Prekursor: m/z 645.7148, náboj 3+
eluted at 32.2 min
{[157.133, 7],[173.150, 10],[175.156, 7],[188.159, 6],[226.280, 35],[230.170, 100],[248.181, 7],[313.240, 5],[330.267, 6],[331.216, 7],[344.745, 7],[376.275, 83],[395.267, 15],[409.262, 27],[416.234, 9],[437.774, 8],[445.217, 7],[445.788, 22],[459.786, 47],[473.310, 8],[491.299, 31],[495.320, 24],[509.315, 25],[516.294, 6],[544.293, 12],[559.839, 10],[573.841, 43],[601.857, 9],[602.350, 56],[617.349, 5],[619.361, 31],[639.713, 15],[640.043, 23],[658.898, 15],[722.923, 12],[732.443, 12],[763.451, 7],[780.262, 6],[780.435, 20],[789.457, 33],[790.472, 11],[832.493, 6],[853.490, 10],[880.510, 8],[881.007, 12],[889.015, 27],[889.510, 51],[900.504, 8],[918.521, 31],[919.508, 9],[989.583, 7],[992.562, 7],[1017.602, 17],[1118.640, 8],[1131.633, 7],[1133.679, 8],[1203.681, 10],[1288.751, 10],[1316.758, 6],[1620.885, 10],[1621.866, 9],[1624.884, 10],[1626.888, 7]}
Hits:
1. [TMT6plex]-TK[TMT6plex]ETVEGLQDK[TMT6plex], near certain
Molecular formula: C76[13C]12H150N17[15N]3O27 | Precursor mass error: -3.5 ppm | Bonds covered: 10 of 10 | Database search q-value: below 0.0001 | Species: Homo sapiens | Observed mass: 1934.123 Da | Stretches of unproven order: none
Annotated peaks: 230.170: tag ion, 331.216: b1, 344.745: b2²⁺, 376.275: y1, 409.262: b3²⁺, 459.786: b4²⁺, 491.299: y2, 509.315: b5²⁺, 573.841: b6²⁺, 602.350: b7²⁺, 619.361: y3, 639.713: parent-H2O³⁺, 640.043: parent-NH3³⁺, 658.898: b8²⁺, 722.923: b9²⁺, 732.443: y4, 780.435: b10²⁺, 789.457: y5, 900.504: y6-H2O, 918.521: y6, 1118.640: y8, 1203.681: b7, 1316.758: b8

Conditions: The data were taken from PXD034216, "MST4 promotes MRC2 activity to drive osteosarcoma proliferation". The material is from Homo sapiens. Conditions of this sample: strain: SaOS-2; material: osteosarcoma cells; tmt mix: MST4 overexpression and empty vector control, three replicates each. enzyme=trypsin. Acquisition details: instrument Orbitrap Fusion, fragmentation HCD.